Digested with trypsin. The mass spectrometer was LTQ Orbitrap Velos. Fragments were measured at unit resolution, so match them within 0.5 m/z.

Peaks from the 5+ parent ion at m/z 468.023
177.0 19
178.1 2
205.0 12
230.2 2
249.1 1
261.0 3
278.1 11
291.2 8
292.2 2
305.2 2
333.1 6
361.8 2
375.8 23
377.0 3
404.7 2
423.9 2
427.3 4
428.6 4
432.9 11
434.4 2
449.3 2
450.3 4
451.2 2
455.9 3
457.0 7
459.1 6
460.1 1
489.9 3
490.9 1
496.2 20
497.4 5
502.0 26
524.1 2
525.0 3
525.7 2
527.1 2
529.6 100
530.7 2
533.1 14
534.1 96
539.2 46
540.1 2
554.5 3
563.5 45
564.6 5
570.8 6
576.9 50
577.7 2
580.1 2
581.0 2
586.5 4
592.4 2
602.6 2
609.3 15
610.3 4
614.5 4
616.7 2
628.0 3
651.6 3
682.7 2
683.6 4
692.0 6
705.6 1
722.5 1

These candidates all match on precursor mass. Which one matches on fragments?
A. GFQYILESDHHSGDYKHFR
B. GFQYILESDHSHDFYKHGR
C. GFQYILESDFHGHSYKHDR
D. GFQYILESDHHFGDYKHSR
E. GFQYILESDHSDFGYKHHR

A fits best. b and y ions matched in the spectrum: 15 for A, 13 for B, 13 for C, 11 for D and 12 for E.

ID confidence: 0.99
What each peak is:
ion	m/z
y5++	375.8
y13+++	539.2
y14+++	576.9
b2	205.0
b3	333.1
b4	496.2
b5	609.3
b14+++	529.6
a2	177.0
b4 isotope	497.4
b5 isotope	610.3